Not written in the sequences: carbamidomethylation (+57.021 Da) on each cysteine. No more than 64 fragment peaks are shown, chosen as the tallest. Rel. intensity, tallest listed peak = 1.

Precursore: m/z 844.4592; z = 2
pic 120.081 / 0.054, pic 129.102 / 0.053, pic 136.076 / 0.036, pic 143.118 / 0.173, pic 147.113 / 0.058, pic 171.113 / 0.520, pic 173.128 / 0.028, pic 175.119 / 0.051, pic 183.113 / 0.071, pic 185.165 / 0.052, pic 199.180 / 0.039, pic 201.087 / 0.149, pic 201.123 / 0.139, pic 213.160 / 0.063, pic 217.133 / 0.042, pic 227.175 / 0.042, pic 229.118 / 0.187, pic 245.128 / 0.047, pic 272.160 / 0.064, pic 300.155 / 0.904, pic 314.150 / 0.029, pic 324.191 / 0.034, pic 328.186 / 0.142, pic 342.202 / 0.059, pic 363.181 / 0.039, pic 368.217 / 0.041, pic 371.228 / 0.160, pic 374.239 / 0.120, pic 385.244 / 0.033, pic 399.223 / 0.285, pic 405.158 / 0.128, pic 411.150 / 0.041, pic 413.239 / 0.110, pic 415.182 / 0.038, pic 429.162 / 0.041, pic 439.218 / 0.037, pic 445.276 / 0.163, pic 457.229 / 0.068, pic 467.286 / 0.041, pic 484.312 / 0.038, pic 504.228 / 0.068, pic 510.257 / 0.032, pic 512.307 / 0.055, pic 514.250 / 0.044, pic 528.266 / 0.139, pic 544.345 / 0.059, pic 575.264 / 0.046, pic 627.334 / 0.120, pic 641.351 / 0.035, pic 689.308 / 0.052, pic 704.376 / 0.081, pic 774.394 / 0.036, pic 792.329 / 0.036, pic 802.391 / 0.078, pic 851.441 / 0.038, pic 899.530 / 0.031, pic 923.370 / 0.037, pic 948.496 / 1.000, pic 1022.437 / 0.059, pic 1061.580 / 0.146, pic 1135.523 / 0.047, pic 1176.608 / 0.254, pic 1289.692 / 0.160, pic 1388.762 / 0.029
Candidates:
  VAEVIDIPFCVAGGIK (firm)
PTMs: only the fixed ones | Precursor error: +1.4 ppm | Share of listed intensity explained: 83% | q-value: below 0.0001 | Protein: Imidazole glycerol phosphate synthase subunit HisF (hisF, B6EJ93) | Protein positions: 69-84 | Precursor neutral mass: 1686.904 Da
Annotation: 948.496 (y9), 300.155 (b3), 171.113 (b2), 399.223 (b4), 1176.608 (y11), 229.118 (internal EV), 143.118 (a2), 445.276 (y5), 371.228 (a4), 1289.692 (y12), 201.087 (internal AE), 1061.580 (y10), 328.186 (internal VID), 201.123 (internal EV-28), 405.158 (internal PFC), 627.334 (b6), 374.239 (y4), 413.239 (internal AEVI), 704.376 (y7), 504.228 (internal PFCV), 457.229 (internal EVID), 272.160 (a3), 213.160 (internal VI), 342.202 (internal EVI), 544.345 (y6), 147.113 (y1), 512.307 (b5), 120.081 (immonium F), 129.102 (y1-18), 185.165 (internal VI-28), 245.128 (internal PF), 575.264 (internal PFCVA), 217.133 (internal PF-28), 484.312 (a5), 851.441 (y8), 324.191 (internal EVI-18), 1388.762 (y13)

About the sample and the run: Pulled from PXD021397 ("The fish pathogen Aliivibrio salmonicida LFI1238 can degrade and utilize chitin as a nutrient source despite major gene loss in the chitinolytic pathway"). The sample was obtained from Aliivibrio salmonicida LFI1238. The sample: strain: LFI1238; medium: minimal medium with 1% beta-chitin as sole carbon source; time: mid-exponential phase. Enzymatic digestion was performed using trypsin. The mass spectrometer used was Q Exactive, with HCD as the fragmentation method.